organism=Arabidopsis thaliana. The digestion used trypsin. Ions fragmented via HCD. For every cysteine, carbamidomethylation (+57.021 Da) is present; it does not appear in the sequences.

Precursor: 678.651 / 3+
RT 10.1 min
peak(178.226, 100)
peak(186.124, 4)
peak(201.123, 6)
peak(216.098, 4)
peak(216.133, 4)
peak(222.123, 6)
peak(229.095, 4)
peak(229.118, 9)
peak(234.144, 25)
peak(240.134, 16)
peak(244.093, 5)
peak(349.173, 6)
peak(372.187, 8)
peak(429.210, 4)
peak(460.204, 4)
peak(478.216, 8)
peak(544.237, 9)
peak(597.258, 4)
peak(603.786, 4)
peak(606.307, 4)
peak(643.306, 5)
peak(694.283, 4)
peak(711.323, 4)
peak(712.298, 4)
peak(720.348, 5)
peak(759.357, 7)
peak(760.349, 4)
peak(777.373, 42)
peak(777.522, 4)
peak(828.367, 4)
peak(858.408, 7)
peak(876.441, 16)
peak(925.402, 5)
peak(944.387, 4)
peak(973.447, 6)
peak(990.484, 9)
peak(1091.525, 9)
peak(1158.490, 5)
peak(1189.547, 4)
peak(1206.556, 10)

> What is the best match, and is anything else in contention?
EKNENGGVDTNVGNKEDSK
Certainty: 0.99
Not ruled out: none

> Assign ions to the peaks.
m/z 777.37: y7
m/z 234.14: y2
m/z 876.44: y8
m/z 240.13: b2-H2O
m/z 1206.56: y11
m/z 990.48: y9
m/z 1091.53: y10
m/z 478.22: y4
m/z 372.19: b3
m/z 759.36: y7-H2O
m/z 349.17: y3
m/z 973.45: y9-NH3
m/z 244.09: int(NE)
m/z 925.40: b9-H2O
m/z 720.35: y6
m/z 1158.49: b11
m/z 1189.55: y11-NH3
m/z 597.26: b5-H2O
m/z 429.21: int(GNKE)
m/z 216.13: y2-H2O
m/z 760.35: y7-NH3
m/z 712.30: b7-NH3
m/z 606.31: y5
m/z 216.10: int(TN)
m/z 460.20: y4-H2O
m/z 603.79: y11(2+)
m/z 229.10: int(NGG)